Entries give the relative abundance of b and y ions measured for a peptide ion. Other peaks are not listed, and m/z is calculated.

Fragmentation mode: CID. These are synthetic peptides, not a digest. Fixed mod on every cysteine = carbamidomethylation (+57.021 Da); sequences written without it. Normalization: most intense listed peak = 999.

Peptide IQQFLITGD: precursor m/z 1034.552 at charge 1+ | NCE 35
370.2085; 20 <b3>
405.1980; 10 <y4>
517.2769; 70 <b4>
518.2820; 20 <y5>
630.3610; 380 <b5>
665.3505; 60 <y6>
743.4450; 999 <b6>
793.4091; 140 <y7>
844.4927; 460 <b7>
901.5142; 430 <b8>

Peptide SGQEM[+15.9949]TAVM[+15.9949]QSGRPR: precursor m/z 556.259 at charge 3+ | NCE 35
272.1717; 10 <y2>
273.1194; 50 <b3>
286.6668; 10 <y5++>
350.6961; 20 <y6++>
402.1619; 60 <b4>
424.2138; 90 <y7++>
473.7480; 190 <y8++>
485.2943; 20 <y4>
509.2665; 250 <y9++>
549.1973; 30 <b5>
559.7904; 50 <y10++>
572.3263; 10 <y5>
633.3081; 480 <y11++>
650.2450; 10 <b6>
697.8294; 999 <y12++>
700.3849; 10 <y6>
721.2821; 40 <b7>
761.8587; 180 <y13++>
790.3694; 40 <y14++>

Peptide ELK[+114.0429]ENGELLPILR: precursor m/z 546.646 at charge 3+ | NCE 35
243.1339; 20 <b2>
249.6736; 150 <y4++>
288.2030; 20 <y2>
306.2156; 50 <y5++>
362.7576; 40 <y6++>
401.2871; 30 <y3>
457.7143; 30 <b7++>
485.2718; 20 <b3>
498.3398; 999 <y4>
514.2563; 80 <b8++>
570.7984; 140 <b9++>
577.3324; 20 <y10++>
611.4239; 160 <y5>
698.4014; 60 <y11++>
724.5080; 120 <y6>
785.3788; 10 <b6>
914.4214; 20 <b7>
1027.5055; 20 <b8>
1140.5895; 20 <b9>

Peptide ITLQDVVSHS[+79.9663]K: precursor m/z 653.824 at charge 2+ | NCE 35
215.1390; 160 <b2>
314.1112; 120 <y2>
319.1389; 10 <y5++>
328.2231; 50 <b3>
368.6731; 100 <y6++>
426.1866; 70 <y7++>
451.1701; 130 <y3>
456.2816; 170 <b4>
490.2159; 80 <y8++>
538.2021; 719 <y4>
546.7579; 999 <y9++>
571.3086; 250 <b5>
580.7710; 130 <b10++>
597.2817; 839 <y10++>
637.2705; 619 <y5>
670.3770; 80 <b6>
736.3389; 260 <y6>
769.4454; 150 <b7>
851.3658; 509 <y7>
856.4775; 50 <b8>
979.4244; 30 <y8>
993.5364; 100 <b9>
1092.5085; 170 <y9>
1160.5348; 80 <b10>

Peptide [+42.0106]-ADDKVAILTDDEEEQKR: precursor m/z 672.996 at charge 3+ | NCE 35
229.0819; 10 <b2>
303.2139; 40 <y2>
344.1089; 20 <b3>
345.1825; 30 <y5++>
409.7038; 170 <y6++>
431.2725; 140 <y3>
467.2173; 310 <y7++>
472.2038; 40 <b4>
485.2662; 30 <b9++>
524.7307; 90 <y8++>
542.7797; 50 <b10++>
560.3151; 200 <y4>
571.2722; 210 <b5>
575.2546; 380 <y9++>
631.7966; 310 <y10++>
642.3093; 260 <b6>
688.3386; 210 <y11++>
689.3577; 240 <y5>
723.8572; 999 <y12++>
755.3934; 320 <b7>
773.3914; 979 <y13++>
818.4003; 160 <y6>
837.4388; 180 <y14++>
857.8864; 10 <b15++>
868.4775; 100 <b8>
894.9523; 100 <y15++>
933.4272; 200 <y7>
952.4658; 140 <y16++>
969.5251; 20 <b9>
1048.4541; 210 <y8>
1084.5521; 40 <b10>
1149.5018; 210 <y9>
1199.5790; 60 <b11>
1262.5859; 60 <y10>
1328.6216; 10 <b12>

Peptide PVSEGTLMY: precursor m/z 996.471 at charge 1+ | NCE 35
284.1605; 29 <b3>
313.1216; 14 <y2>
413.2031; 232 <b4>
426.2057; 43 <y3>
470.2245; 492 <b5>
527.2534; 29 <y4>
571.2722; 217 <b6>
584.2748; 87 <y5>
684.3563; 912 <b7>
713.3174; 130 <y6>
800.3495; 333 <y7>
815.3968; 999 <b8>
899.4179; 14 <y8>

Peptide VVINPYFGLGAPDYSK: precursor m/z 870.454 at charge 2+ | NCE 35
312.2282; 50 <b3>
397.2082; 50 <y3>
426.2711; 150 <b4>
512.2351; 20 <y4>
523.3239; 10 <b5>
609.2878; 889 <y5>
657.8219; 380 <y12++>
680.3250; 180 <y6>
686.3872; 50 <b6>
714.8433; 370 <y13++>
737.3464; 470 <y7>
771.3854; 460 <y14++>
820.9196; 30 <y15++>
833.4556; 190 <b7>
850.4305; 110 <y8>
890.4771; 60 <b8>
907.4520; 509 <y9>
1003.5612; 230 <b9>
1054.5204; 220 <y10>
1060.5826; 120 <b10>
1131.6198; 490 <b11>
1217.5837; 70 <y11>
1314.6365; 999 <y12>
1343.6995; 30 <b13>
1428.6794; 280 <y13>
1506.7627; 60 <b14>
1541.7634; 70 <y14>
1593.7948; 20 <b15>

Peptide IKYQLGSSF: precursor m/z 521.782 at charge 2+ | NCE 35
166.0863; 200 <y1>
242.1863; 370 <b2>
253.1183; 210 <y2>
340.1503; 40 <y3>
397.1718; 170 <y4>
405.2496; 60 <b3>
439.2425; 90 <b8++>
510.2558; 370 <y5>
533.3082; 140 <b4>
638.3144; 40 <y6>
646.3923; 490 <b5>
703.4138; 90 <b6>
790.4457; 200 <b7>
801.3777; 999 <y7>
877.4778; 220 <b8>
929.4727; 60 <y8>

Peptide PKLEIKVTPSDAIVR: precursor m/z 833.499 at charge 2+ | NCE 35
339.2391; 60 <b3>
458.3085; 280 <y4>
468.2816; 150 <b4>
543.3193; 30 <y10++>
573.3355; 10 <y5>
581.3657; 350 <b5>
599.8613; 30 <y11++>
604.8479; 10 <b11++>
640.3665; 20 <b12++>
660.3675; 20 <y6>
664.3826; 40 <y12++>
696.9085; 20 <b13++>
709.4607; 290 <b6>
720.9247; 220 <y13++>
746.4427; 20 <b14++>
757.4203; 669 <y7>
784.9722; 60 <y14++>
808.5291; 400 <b7>
858.4680; 949 <y8>
909.5768; 330 <b8>
957.5364; 999 <y9>
1085.6313; 679 <y10>
1198.7155; 330 <y11>
1208.6885; 210 <b11>
1279.7256; 10 <b12>
1327.7579; 100 <y12>
1392.8097; 20 <b13>
1440.8420; 60 <y13>
1491.8781; 50 <b14>

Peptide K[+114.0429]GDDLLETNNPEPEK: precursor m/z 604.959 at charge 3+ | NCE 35
276.1554; 50 <y2>
300.1666; 150 <b2>
322.1559; 10 <b5++>
357.1768; 60 <y6++>
373.2082; 999 <y3>
378.6980; 150 <b6++>
414.1983; 50 <y7++>
415.1936; 30 <b3>
443.2193; 200 <b7++>
464.7222; 240 <y8++>
493.7431; 330 <b8++>
502.2508; 110 <y4>
529.2435; 320 <y9++>
530.2205; 60 <b4>
550.7646; 360 <b9++>
585.7855; 579 <y10++>
599.3035; 629 <y5>
642.3275; 20 <y11++>
643.3046; 420 <b5>
656.3124; 50 <b11++>
713.3464; 569 <y6>
720.8337; 809 <b12++>
756.3887; 470 <b6>
757.3545; 220 <y13++>
769.3601; 40 <b13++>
785.8652; 60 <y14++>
827.3893; 290 <y7>
833.8814; 280 <b14++>
885.4312; 320 <b7>
928.4371; 220 <y8>
986.4789; 70 <b8>
1057.4796; 100 <y9>
1100.5219; 20 <b9>
1214.5648; 40 <b10>